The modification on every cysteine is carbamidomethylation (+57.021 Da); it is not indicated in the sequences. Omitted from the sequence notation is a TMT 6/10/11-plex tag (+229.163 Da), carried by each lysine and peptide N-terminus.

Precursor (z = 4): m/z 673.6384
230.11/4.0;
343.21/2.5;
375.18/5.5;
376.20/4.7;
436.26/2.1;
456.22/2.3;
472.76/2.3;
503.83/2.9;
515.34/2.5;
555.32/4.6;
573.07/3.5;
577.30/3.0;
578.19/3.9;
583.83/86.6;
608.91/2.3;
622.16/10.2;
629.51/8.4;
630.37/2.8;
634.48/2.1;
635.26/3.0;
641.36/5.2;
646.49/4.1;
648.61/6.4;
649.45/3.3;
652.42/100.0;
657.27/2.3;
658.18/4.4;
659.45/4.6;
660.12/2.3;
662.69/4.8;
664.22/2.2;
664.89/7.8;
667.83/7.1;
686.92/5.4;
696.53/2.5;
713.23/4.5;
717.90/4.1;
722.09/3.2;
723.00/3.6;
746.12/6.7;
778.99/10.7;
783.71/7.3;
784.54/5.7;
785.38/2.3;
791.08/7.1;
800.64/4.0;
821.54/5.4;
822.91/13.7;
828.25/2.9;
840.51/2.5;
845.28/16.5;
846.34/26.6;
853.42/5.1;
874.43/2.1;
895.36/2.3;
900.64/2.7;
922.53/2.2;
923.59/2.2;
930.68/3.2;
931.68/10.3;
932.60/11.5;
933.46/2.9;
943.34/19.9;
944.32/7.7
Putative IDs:
- LLVGSEDYGRDLTGVQNLRK [0.99]
Modified residues: only the fixed ones
Calculated mass: 2690.5121 Da
Mass error: +4.6 ppm
Bonds covered: 7 of 19
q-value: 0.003
Source protein: Spectrin alpha chain, non-erythrocytic 1 (SPTAN1, Q13813)
Position in protein: 1785-1804
Measured neutral mass: 2690.524 Da
Order not shown by the fragments: G4-E6, Y8-R10, L12-K20
Ion assignments:
230.11/4.0 ?;
343.21/2.5 b1;
375.18/5.5 ?;
376.20/4.7 ?;
436.26/2.1 ?;
456.22/2.3 b2;
472.76/2.3 ?;
503.83/2.9 ?;
515.34/2.5 ?;
555.32/4.6 b3;
573.07/3.5 ?;
577.30/3.0 ?;
578.19/3.9 ?;
583.83/86.6 y13^3;
608.91/2.3 ?;
622.16/10.2 y14^3;
629.51/8.4 y9^2;
630.37/2.8 ?;
634.48/2.1 ?;
635.26/3.0 ?;
641.36/5.2 ?;
646.49/4.1 ?;
648.61/6.4 ?;
649.45/3.3 ?;
652.42/100.0 ?;
657.27/2.3 ?;
658.18/4.4 ?;
659.45/4.6 ?;
660.12/2.3 ?;
662.69/4.8 ?;
664.22/2.2 ?;
664.89/7.8 ?;
667.83/7.1 ?;
686.92/5.4 y10^2;
696.53/2.5 ?;
713.23/4.5 ?;
717.90/4.1 ?;
722.09/3.2 ?;
723.00/3.6 ?;
746.12/6.7 ?;
778.99/10.7 ?;
783.71/7.3 ?;
784.54/5.7 ?;
785.38/2.3 ?;
791.08/7.1 ?;
800.64/4.0 ?;
821.54/5.4 ?;
822.91/13.7 ?;
828.25/2.9 ?;
840.51/2.5 ?;
845.28/16.5 b14-17^2;
846.34/26.6 ?;
853.42/5.1 ?;
874.43/2.1 ?;
895.36/2.3 ?;
900.64/2.7 ?;
922.53/2.2 ?;
923.59/2.2 ?;
930.68/3.2 ?;
931.68/10.3 ?;
932.60/11.5 y14^2;
933.46/2.9 ?;
943.34/19.9 b7;
944.32/7.7 b7 isotope

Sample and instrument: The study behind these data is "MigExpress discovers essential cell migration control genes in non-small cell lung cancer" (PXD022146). Biological source: Homo sapiens. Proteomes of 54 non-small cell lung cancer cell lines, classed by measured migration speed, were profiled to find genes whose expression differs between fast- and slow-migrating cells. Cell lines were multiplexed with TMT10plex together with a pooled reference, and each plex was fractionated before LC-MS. Digestion was done with trypsin. Spectra were acquired by CID fragmentation; the instrument was Orbitrap Fusion Lumos. MS2 resolution: low (0.5 m/z tolerance).